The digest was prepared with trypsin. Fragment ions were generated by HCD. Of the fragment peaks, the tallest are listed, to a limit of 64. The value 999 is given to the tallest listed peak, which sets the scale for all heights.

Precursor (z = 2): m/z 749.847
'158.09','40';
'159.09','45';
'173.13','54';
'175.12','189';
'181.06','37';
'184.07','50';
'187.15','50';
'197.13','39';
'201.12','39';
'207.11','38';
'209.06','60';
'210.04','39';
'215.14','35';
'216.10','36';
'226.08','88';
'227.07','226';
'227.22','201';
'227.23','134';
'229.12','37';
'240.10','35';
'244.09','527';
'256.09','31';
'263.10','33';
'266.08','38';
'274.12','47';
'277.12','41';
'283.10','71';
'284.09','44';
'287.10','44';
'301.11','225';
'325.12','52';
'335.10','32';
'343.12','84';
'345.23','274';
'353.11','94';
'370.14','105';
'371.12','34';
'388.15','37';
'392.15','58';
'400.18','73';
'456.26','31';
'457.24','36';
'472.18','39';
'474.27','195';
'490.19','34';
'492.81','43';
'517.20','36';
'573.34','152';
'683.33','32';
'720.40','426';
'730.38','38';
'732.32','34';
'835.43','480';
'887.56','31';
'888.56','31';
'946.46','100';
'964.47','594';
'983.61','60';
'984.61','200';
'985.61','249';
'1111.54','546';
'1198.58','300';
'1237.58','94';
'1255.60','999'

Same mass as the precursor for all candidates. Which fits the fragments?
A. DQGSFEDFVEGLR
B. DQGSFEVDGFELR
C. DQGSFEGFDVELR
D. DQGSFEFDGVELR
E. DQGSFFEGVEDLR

DQGSFEDFVEGLR, choice A.

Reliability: 99%
Fragment annotation: y1-NH3 at 158.09; y1 at 175.12; internal VE-CO at 201.12; a2 at 216.10; b2-H2O at 226.08; b2-NH3 at 227.07; internal VE at 229.12; b2 at 244.09; internal DF at 263.10; internal FE at 277.12; b3-H2O at 283.10; b3-NH3 at 284.09; b3 at 301.11; y3 at 345.23; b4-H2O at 370.14; b4-NH3 at 371.12; b4 at 388.15; internal FED at 392.15; y4-H2O at 456.26; y4-NH3 at 457.24; y4 at 474.27; b5-H2O at 517.20; y5 at 573.34; y12-H2O 2+ at 683.33; y6 at 720.40; y7 at 835.43; y8-H2O at 946.46; y8 at 964.47; y9 at 1111.54; y10 at 1198.58; y11-H2O at 1237.58; y11 at 1255.60